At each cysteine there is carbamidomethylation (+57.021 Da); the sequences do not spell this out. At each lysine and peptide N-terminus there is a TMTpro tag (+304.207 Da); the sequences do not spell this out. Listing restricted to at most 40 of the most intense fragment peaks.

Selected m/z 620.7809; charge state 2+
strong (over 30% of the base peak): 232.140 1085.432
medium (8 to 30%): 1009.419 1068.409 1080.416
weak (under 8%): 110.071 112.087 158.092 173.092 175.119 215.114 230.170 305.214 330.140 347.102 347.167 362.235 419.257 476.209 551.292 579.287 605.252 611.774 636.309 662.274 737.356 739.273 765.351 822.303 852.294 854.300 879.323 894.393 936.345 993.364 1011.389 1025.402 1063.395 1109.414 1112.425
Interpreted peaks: 112.087 [Imm-R-NH3], 158.092 [y1-NH3], 175.119 [y1], 215.114 [y2-NH3], 232.140 [y2], 305.214 [tag ion], 330.140 [y3-NH3], 347.102 [int CGE], 347.167 [y3], 362.235 [b1], 419.257 [b2], 476.209 [y4], 551.292 [a3], 579.287 [b3], 605.252 [y5], 611.774 [p-H2O²⁺], 636.309 [b4], 662.274 [y6], 737.356 [a5], 765.351 [b5], 822.303 [y7], 879.323 [y8], 894.393 [b6], 1009.419 [b7]
Proposed peptide: GGCGEEDGR
Estimated confidence: almost certain
Monoisotopic mass: 1239.5475 Da
Bonds covered: 8 of 8
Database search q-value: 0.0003
From protein: GRB10-interacting GYF protein 1 (Gigyf1, Q99MR1)
Neutral mass: 1239.547 Da

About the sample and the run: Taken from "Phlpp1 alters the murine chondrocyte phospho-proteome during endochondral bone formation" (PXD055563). The sample material stems from Mus musculus. Recorded for this sample: material: chondrocytes; extract: total protein (unenriched); fraction: 04. The proteins were cleaved with trypsin. The mass spectrometer was Orbitrap Fusion Lumos.